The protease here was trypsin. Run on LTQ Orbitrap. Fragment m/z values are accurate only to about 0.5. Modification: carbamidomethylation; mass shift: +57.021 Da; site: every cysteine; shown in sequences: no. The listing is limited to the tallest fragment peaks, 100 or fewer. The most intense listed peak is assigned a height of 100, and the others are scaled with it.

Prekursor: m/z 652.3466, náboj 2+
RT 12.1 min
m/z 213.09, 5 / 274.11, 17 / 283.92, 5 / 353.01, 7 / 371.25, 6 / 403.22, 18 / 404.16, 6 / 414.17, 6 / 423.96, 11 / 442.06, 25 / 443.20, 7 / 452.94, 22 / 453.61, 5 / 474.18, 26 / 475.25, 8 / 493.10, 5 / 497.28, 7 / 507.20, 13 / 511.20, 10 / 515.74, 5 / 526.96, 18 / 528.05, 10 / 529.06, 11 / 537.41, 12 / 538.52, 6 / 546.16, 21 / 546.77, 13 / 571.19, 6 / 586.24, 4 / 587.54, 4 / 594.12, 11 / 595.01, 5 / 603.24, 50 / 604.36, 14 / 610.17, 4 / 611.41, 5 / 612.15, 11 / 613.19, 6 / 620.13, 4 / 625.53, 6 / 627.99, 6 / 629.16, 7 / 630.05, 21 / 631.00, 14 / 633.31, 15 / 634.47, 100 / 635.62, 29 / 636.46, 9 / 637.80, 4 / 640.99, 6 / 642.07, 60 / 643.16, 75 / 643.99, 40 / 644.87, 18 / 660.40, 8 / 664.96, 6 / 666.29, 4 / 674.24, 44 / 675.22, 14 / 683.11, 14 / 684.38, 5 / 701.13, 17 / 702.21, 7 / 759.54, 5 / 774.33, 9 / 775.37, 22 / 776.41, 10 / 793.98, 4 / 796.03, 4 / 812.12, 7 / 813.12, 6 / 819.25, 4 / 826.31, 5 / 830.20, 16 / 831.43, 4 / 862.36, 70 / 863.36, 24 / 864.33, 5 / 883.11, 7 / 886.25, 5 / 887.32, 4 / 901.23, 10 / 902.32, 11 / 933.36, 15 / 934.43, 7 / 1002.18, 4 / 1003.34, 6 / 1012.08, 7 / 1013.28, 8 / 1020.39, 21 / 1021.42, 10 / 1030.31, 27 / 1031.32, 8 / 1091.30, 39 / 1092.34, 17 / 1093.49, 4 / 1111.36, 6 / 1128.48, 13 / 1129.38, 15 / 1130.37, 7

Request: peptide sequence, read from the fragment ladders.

The precursor ion (m/z 652.3466, charge 2+) has a neutral mass of 1302.679 Da.

y-ion series, C-terminus onward, starting at 19.018 (water plus a proton):
y2 274.11: +255.09 = possibly R + V
y3 403.22: +129.11 = E
y4 474.18: +70.96 = A
y5 603.24: +129.06 = E
y6 674.24: +71.00 = A
y7 775.37: +101.13 = T
y8 862.36: +86.99 = S
y9 933.36: +71.00 = A
y10 1020.39: +87.03 = S
y11 1091.30: +70.91 = A
Last y ion to MH+: 212.39 = possibly D + P, or L/I + V

From the N-terminus, the b series, with one proton (1.007) as its origin:
b2 213.09: +212.08 = possibly D + P, or L/I + V
b4 371.25: +158.16 = possibly A + S, or G + T
b5 442.06: +70.81 = A
b6 529.06: +87.00 = S
b7 630.05: +100.99 = T
b8 701.13: +71.08 = A
b9 830.20: +129.07 = E
b10 901.23: +71.03 = A
b11 1030.31: +129.08 = E
b12 1129.38: +99.07 = V
The gap from the last b ion to the whole peptide (MH+, less water) is 156.30, which corresponds to R

Combined: [gap 212.08]ASASTAEAEVR. These steps give only the mass of each gap.

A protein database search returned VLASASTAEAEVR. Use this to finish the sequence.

212.08 Da is VL, whose residues add up to 212.152.
Its calculated mass is 1302.678 Da, and the precursor gives 1302.679.

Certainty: 99%
What each peak is: y2 at 274.11, y3 at 403.22, y4 at 474.18, y5 at 603.24, y6 at 674.24, y7 at 775.37, y8 at 862.36, y9 at 933.36, y10 at 1020.39, y11 at 1091.30, y11^2 at 546.16, b2 at 213.09, b4 at 371.25, b5 at 442.06, b6 at 529.06, b7 at 630.05, b8 at 701.13, b9 at 830.20, b10 at 901.23, b11 at 1030.31, b12 at 1129.38, y5-17 at 586.24, y10-17 at 1003.34, b4-18 at 353.01, b6-18 at 511.20, b7-18 at 612.15, a5 at 414.17, precursor-18^2 at 643.16, y3+i at 404.16, b5+i at 443.20, y4+i at 475.25, y5+i at 604.36, b7-18+i at 613.19, y6+i at 675.22, b8+i at 702.21, y7+i at 776.41, y8+i at 863.36, y9+i at 934.43, y10+i at 1021.42, b11+i at 1031.32, y11+i at 1092.34, b12+i at 1130.37